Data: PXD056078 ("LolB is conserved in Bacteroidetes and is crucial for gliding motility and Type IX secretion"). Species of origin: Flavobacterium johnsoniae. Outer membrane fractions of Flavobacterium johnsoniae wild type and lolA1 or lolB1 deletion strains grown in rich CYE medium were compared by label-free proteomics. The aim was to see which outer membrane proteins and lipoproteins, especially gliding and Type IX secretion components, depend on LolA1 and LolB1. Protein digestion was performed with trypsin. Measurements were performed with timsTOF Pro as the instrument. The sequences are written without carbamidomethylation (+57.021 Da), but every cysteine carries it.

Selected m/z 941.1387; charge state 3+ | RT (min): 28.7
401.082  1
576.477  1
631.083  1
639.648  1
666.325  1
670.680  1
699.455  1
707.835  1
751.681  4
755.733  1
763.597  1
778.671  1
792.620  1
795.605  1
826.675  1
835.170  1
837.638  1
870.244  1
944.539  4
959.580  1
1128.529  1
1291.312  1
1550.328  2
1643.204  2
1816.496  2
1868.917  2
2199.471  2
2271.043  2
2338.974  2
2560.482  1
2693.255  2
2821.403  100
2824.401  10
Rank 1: KPVLKPGENHTYSSGCLLSSPYGAMK
Confidence in the match: 60%
Observed mass: 2820.394 Da
Assignments: {"y6": 666.33, "y21++": 1128.53, "b17": 1868.92, "y25": 2693.26, "prec": 2821.40}